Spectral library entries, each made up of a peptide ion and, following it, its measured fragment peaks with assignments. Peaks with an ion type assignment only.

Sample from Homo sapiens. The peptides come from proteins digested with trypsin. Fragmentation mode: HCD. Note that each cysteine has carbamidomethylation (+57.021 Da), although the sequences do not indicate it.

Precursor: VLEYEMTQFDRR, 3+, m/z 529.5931
101.0719 (8) imm(Q)
102.0555 (22) imm(E)
104.0535 (37) imm(M)
112.0872 (5) imm(R-NH3)
120.0812 (48) imm(F)
136.0760 (54) imm(Y)
175.1193 (38) y1
185.1651 (83) a2
213.1599 (30) b2
215.1395 (18) internal LE-CO
243.1346 (13) internal LE
265.1189 (27) internal EY-CO
293.1143 (16) internal EY
314.1944 (5) y2-NH3
331.2214 (51) y2
391.1632 (5) internal QFD
422.1575 (4) internal EYE
477.2366 (17) y7²⁺
541.7518 (16) y8²⁺
576.2903 (10) y4-NH3
623.2889 (56) y9²⁺
678.8088 (22) y10-H2O²⁺
687.8093 (100) y10²⁺
703.3583 (5) y5-H2O
704.3524 (13) y5-NH3
744.3503 (64) y11²⁺
805.3911 (14) y6-NH3
936.4399 (10) y7-NH3
Probability correct: 0.99

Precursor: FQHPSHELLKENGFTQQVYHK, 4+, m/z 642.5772
110.0719 (17) imm(H)
120.0812 (31) imm(F)
147.1132 (8) y1
235.1194 (8) internal HP
259.1081 (16) b2-NH3
276.1349 (46) b2
284.1721 (13) y2
395.1856 (7) b3-H2O
413.1941 (45) b3
432.1949 (10) b7²⁺
447.2379 (17) y3
452.2392 (11) y7²⁺
488.7372 (9) b8²⁺
545.2829 (7) b9²⁺
573.7944 (25) y19⁴⁺
574.0469 (47) y19⁴⁺ isotope
574.2963 (43) y19⁴⁺ 2nd isotope
589.2983 (12) b15³⁺
631.9811 (11) b16³⁺
638.0806 (21) precursor-H2O⁴⁺
638.3246 (79) precursor-NH3⁴⁺
638.5727 (69) precursor-NH3⁴⁺ isotope
674.3613 (29) y5
719.0377 (65) y18³⁺
719.3708 (100) y18³⁺ isotope
739.8764 (10) y12²⁺
764.7243 (87) y19³⁺
785.4041 (8) y6-NH3
796.4191 (7) y13²⁺
796.9166 (9) y13²⁺ isotope
802.4206 (22) y6
807.7416 (8) b20³⁺
832.9110 (18) b14²⁺
833.4193 (24) b14²⁺ isotope
883.4481 (8) b15²⁺
903.4734 (16) y7
Probability correct: 0.99

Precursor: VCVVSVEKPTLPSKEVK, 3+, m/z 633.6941
147.1129 (18) y1
159.1129 (5) internal VS-CO
169.0975 (5) internal VS-H2O
187.1079 (4) internal VS
232.1115 (40) a2
240.1357 (29) internal EK-H2O
246.1809 (20) y2
258.1454 (13) internal EK
260.1069 (100) b2
268.1660 (47) internal VVS-H2O
286.1759 (8) internal VVS
298.1404 (15) internal SVE-H2O
313.1867 (9) internal PSK
316.1511 (4) internal SVE
359.1741 (39) b3
415.2173 (6) internal VSVE
442.2272 (4) internal PSKE
499.7967 (5) y9²⁺
527.2593 (4) b5-H2O
541.2985 (15) internal PSKEV
563.8443 (14) y10²⁺
687.4058 (40) y6
721.4185 (32) y13²⁺
721.9164 (36) y13²⁺ isotope
770.9500 (37) y14²⁺
771.4546 (46) y14²⁺ isotope
820.4880 (56) y15²⁺
820.9910 (61) y15²⁺ isotope
900.4960 (29) y16²⁺
998.5887 (99) y9
Probability correct: 0.99